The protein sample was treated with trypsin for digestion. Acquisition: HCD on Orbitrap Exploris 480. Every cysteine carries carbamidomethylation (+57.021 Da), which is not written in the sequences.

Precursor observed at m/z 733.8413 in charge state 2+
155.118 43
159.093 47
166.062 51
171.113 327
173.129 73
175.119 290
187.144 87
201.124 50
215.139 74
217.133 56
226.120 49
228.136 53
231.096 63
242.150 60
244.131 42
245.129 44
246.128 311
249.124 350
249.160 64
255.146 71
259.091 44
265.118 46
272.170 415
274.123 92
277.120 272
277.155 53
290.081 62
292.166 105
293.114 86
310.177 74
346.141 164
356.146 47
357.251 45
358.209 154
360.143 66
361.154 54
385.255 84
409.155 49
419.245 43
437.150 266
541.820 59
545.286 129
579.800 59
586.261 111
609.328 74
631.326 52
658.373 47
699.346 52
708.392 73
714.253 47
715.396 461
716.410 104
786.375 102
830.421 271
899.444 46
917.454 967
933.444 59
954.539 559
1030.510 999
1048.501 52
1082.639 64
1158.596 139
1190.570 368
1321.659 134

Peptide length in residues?
The peptide is 12 residues long.

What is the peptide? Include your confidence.
FECLSDGLCIPR, 0.99

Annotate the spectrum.
171.113 -> internal-GL, 173.129 -> internal-LS-CO, 175.119 -> y1, 201.124 -> internal-LS, 246.128 -> internal-CL-CO, 249.124 -> a2, 255.146 -> y2-NH3, 272.170 -> y2, 274.123 -> internal-CL, 277.120 -> b2, 290.081 -> internal-EC, 361.154 -> internal-CLS, 385.255 -> y3, 409.155 -> a3, 437.150 -> b3, 545.286 -> y4, 658.373 -> y5, 715.396 -> y6, 830.421 -> y7, 899.444 -> y8-H2O, 917.454 -> y8, 1190.570 -> y10

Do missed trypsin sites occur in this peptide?
Zero.